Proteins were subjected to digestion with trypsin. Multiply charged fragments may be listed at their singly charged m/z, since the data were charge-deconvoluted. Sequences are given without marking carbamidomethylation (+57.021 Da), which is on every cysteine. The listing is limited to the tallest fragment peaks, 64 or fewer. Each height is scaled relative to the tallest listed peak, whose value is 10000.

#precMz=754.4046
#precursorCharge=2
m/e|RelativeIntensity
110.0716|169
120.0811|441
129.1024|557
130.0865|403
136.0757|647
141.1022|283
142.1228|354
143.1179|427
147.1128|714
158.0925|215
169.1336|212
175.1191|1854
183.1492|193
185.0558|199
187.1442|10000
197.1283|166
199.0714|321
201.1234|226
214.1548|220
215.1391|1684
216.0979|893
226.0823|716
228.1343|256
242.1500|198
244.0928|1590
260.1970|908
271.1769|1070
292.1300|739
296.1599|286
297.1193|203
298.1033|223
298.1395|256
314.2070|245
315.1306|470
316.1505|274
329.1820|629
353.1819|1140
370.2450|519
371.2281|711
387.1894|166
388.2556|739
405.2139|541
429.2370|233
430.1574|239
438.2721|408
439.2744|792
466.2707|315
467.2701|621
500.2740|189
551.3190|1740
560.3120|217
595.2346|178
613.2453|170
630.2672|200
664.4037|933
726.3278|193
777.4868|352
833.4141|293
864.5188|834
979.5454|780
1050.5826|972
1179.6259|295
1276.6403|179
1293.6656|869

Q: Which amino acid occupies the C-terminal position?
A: Residue: lysine (K).

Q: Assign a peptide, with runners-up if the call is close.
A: TINEADSLLYQLK, probability 0.99

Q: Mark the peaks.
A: 129.1024 [y1-H2O+]; 130.0865 [y1-NH3+]; 136.0757 [imm. Y]; 147.1128 [y1+]; 187.1442 [a2+]; 197.1283 [b2-H2O+]; 201.1234 [int SL]; 214.1548 [int QL-CO]; 215.1391 [b2+]; 216.0979 [int NE-CO]; 226.0823 [int NE-H2O]; 228.1343 [int IN]; 242.1500 [int QL]; 244.0928 [int NE]; 260.1970 [y2+]; 292.1300 [int YQ]; 297.1193 [int NEA-H2O]; 298.1395 [int DSL-H2O]; 314.2070 [int SLL]; 315.1306 [int NEA]; 316.1505 [int DSL]; 329.1820 [b3+]; 370.2450 [y3-H2O+]; 371.2281 [y3-NH3+]; 387.1894 [int ADSL]; 388.2556 [y3+]; 405.2139 [int LYQ]; 429.2370 [int DSLL]; 430.1574 [int NEAD]; 551.3190 [y4+]; 664.4037 [y5+]; 777.4868 [y6+]; 864.5188 [y7+]; 979.5454 [y8+]; 1050.5826 [y9+]; 1179.6259 [y10+]; 1276.6403 [y11-NH3+]; 1293.6656 [y11+]

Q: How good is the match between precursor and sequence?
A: The theoretical value, m/z 754.4038, yields a relative error of +1.1 ppm.